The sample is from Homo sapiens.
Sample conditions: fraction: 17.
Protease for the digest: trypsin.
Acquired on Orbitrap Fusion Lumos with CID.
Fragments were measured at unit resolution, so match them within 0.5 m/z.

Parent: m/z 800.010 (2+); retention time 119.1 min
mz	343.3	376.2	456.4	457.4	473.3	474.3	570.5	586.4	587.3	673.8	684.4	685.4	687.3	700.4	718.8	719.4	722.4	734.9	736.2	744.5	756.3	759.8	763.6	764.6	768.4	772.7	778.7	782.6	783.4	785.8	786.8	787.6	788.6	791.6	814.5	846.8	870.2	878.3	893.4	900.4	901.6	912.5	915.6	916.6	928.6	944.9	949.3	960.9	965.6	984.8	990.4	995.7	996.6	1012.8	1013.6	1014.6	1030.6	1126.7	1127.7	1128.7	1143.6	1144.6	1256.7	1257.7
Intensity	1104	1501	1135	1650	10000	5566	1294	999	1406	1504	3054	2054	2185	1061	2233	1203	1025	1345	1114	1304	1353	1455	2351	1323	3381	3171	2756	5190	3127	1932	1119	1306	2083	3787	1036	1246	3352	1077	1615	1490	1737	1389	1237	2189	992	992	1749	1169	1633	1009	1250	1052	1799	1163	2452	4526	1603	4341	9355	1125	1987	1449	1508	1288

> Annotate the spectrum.
y1 at 376.2, y2 at 473.3, y3 at 586.4, y6 at 915.6, y7 at 1030.6, y8 at 1143.6, y9 at 1256.7, b1 at 343.3, b2 at 456.4, b4 at 684.4, b7 at 1013.6, b8 at 1126.7, b7-H2O at 995.7, y8 iso1 at 1144.6, y9 iso1 at 1257.7

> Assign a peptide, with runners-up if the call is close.
(tmt)-IILDESIIPK(tmt)
Certainty: firm, 99%

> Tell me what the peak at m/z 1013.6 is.
m/z 1013.6: b7, the first 7 residues (IILDESI), charge 1+.